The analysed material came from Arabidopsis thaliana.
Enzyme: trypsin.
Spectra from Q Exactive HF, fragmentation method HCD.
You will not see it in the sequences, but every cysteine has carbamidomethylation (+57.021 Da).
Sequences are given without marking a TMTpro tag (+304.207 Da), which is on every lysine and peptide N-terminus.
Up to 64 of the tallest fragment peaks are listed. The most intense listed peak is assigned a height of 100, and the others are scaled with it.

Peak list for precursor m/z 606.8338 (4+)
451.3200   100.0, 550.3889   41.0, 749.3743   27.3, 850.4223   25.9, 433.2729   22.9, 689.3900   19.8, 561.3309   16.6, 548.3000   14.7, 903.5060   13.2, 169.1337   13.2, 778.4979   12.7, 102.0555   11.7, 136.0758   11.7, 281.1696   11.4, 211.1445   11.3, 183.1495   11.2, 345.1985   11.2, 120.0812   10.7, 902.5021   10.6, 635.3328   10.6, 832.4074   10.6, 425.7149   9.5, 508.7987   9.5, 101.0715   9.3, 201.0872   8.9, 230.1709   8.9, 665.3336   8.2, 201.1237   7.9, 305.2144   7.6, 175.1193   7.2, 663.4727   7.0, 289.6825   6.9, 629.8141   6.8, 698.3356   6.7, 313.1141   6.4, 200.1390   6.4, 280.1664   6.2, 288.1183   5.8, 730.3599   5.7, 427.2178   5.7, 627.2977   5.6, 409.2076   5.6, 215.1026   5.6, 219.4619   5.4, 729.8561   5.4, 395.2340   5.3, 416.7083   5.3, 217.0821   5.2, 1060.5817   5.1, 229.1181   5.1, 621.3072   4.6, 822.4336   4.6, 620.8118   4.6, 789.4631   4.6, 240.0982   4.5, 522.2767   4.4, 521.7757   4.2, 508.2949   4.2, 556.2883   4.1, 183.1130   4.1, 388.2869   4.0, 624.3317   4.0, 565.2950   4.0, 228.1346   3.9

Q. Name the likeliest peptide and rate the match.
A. QDSNTPLSEAEAVDLVK - almost certain, 99%

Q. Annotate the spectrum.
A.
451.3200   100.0 [y1], 550.3889   41.0 [y2], 749.3743   27.3 [b4], 850.4223   25.9 [b5], 433.2729   22.9 [b1], 689.3900   19.8 [n/a], 561.3309   16.6 [n/a], 548.3000   14.7 [b2], 903.5060   13.2 [n/a], 169.1337   13.2 [n/a], 778.4979   12.7 [y4], 102.0555   11.7 [imm(E)], 136.0758   11.7 [n/a], 281.1696   11.4 [n/a], 211.1445   11.3 [internal-PL], 183.1495   11.2 [internal-PL-28], 345.1985   11.2 [n/a], 120.0812   10.7 [n/a], 902.5021   10.6 [n/a], 635.3328   10.6 [b3], 832.4074   10.6 [b5-18], 425.7149   9.5 [n/a], 508.7987   9.5 [n/a], 101.0715   9.3 [imm(Q)], 201.0872   8.9 [internal-EA], 230.1709   8.9 [n/a], 665.3336   8.2 [n/a], 201.1237   7.9 [internal-LS], 305.2144   7.6 [cleaved tag], 175.1193   7.2 [n/a], 663.4727   7.0 [y3], 289.6825   6.9 [n/a], 629.8141   6.8 [n/a], 698.3356   6.7 [n/a], 313.1141   6.4 [n/a], 200.1390   6.4 [n/a], 280.1664   6.2 [n/a], 288.1183   5.8 [internal-SEA], 730.3599   5.7 [n/a], 427.2178   5.7 [internal-PLSE], 627.2977   5.6 [internal-PLSEAE], 409.2076   5.6 [n/a], 215.1026   5.6 [internal-VD], 219.4619   5.4 [n/a], 729.8561   5.4 [n/a], 395.2340   5.3 [n/a], 416.7083   5.3 [n/a], 217.0821   5.2 [internal-SE], 1060.5817   5.1 [n/a], 229.1181   5.1 [internal-DL], 621.3072   4.6 [n/a], 822.4336   4.6 [a5], 620.8118   4.6 [n/a], 789.4631   4.6 [n/a], 240.0982   4.5 [n/a], 522.2767   4.4 [n/a], 521.7757   4.2 [n/a], 508.2949   4.2 [n/a], 556.2883   4.1 [n/a], 183.1130   4.1 [internal-LS-18], 388.2869   4.0 [n/a], 624.3317   4.0 [n/a], 565.2950   4.0 [n/a], 228.1346   3.9 [n/a]